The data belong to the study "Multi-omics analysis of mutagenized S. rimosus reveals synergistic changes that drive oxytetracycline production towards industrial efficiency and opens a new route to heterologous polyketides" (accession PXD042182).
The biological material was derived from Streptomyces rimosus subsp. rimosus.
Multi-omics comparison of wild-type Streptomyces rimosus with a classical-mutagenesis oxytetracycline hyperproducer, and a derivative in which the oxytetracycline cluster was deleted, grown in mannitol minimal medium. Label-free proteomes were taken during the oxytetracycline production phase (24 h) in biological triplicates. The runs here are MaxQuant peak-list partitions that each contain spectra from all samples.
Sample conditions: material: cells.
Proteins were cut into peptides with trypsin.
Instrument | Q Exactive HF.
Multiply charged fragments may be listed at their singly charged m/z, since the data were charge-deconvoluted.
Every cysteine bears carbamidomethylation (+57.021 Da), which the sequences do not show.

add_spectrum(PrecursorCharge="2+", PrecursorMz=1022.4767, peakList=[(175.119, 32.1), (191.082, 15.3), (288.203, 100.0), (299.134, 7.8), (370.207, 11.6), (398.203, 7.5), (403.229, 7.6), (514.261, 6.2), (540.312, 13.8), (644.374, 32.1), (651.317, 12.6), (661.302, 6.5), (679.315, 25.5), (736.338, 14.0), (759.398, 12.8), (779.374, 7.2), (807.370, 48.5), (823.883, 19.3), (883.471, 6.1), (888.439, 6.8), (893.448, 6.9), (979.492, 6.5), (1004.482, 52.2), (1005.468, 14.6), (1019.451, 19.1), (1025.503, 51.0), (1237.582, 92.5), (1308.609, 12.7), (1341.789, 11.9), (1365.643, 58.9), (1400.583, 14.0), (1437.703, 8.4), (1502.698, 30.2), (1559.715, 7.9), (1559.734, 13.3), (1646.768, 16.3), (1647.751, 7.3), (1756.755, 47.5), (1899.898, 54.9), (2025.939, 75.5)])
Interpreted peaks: 288.203 y2+; 1237.582 y10+; 1365.643 y12+; 1899.898 y18+; 1025.503 y8+; 807.370 b10+; 1756.755 b18+; 175.119 y1+; 644.374 y5+; 1502.698 y13+; 679.315 b8+; 823.883 y15++; 1019.451 b12+; 1646.768 y15+; 1400.583 b15+; 736.338 b9+; 759.398 y6+; 1308.609 y11+; 651.317 a8+; 370.207 a5+; 1559.715 y14+; 299.134 b4+; 403.229 y3+; 398.203 b5+; 779.374 a10+; 888.439 y7+; 661.302 b8-H2O+; 514.261 y4-NH3+
Plausible peptides:
- SGPGVSGHGAPDHEDIQDLR	99%
Chemical formula: C84H130N28O32 | Calculated monoisotopic mass: 2042.9406 Da | Precursor mass error: -0.9 ppm | Protein: Adenylyl-sulfate kinase (sat/cysC, A0ABY3YXN9) | Precursor neutral mass: 2042.939 Da | Order not fixed by the main ion series: S1-G2, P3-G4, P11-D12, I16-Q17